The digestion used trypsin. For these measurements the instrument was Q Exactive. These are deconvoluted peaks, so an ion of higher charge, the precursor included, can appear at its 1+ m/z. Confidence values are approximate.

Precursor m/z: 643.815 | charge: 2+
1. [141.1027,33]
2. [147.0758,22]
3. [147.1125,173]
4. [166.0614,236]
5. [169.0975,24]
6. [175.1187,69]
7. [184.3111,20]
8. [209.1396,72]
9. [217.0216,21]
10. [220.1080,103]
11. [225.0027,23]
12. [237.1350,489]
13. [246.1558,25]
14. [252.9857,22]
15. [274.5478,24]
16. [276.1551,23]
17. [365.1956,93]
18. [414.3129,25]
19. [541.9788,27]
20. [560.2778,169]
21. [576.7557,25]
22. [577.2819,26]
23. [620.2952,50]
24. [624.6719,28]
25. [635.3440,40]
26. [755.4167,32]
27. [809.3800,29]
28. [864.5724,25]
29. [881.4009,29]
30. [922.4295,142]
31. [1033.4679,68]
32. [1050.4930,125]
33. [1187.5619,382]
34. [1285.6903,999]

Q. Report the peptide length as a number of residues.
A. 11 residues in total.

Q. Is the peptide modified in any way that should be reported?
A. No, there is none to report.

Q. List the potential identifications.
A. VHQLEAMMAEK, firm, 99%

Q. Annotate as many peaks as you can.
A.
147.11: y1
209.14: a2
237.14: b2
276.16: y2
365.20: b3
922.43: y8
1033.47: y9-NH3
1050.49: y9
1187.56: y10